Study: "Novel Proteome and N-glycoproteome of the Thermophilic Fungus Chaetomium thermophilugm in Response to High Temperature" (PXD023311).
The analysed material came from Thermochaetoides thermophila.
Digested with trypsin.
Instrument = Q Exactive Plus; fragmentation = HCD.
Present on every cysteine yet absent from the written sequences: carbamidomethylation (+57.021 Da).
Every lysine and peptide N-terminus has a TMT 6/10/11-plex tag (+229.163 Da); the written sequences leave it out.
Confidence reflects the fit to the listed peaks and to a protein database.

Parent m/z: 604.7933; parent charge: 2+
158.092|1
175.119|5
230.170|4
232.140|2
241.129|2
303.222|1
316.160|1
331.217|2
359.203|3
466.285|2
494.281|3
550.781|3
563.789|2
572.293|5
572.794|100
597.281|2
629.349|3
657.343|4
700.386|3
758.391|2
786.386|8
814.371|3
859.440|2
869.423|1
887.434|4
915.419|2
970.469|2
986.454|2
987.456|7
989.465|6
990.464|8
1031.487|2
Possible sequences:
* TYYETM(ox)R (99%)
PTMs: oxidation on M6
Molecular formula: C50[13C]4H82N11[15N]O17S
Theoretical neutral mass: 1207.5746 Da
Mass error: -2.1 ppm
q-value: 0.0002
From protein: 4-hydroxyphenylpyruvate dioxygenase (CTHT_0002700, G0RZE7)
Position in protein: 314-320
Identified fragments:
158.092|1 <y1-NH3+>
175.119|5 <y1+>
230.170|4 <whole tag>
232.140|2 <unassigned>
241.129|2 <unassigned>
303.222|1 <a1+>
316.160|1 <unassigned>
331.217|2 <b1+>
359.203|3 <y3-CH4SO+>
466.285|2 <a2+>
494.281|3 <b2+>
550.781|3 <unassigned>
563.789|2 <unassigned>
572.293|5 <unassigned>
572.794|100 <prec-CH4SO++>
597.281|2 <unassigned>
629.349|3 <a3+>
657.343|4 <b3+>
700.386|3 <unassigned>
758.391|2 <a4+>
786.386|8 <b4+>
814.371|3 <y6-CH4SO+>
859.440|2 <a5+>
869.423|1 <b5-H2O+>
887.434|4 <b5+>
915.419|2 <unassigned>
970.469|2 <b6-CH4SO+>
986.454|2 <unassigned>
987.456|7 <unassigned>
989.465|6 <unassigned>
990.464|8 <unassigned>
1031.487|2 <unassigned>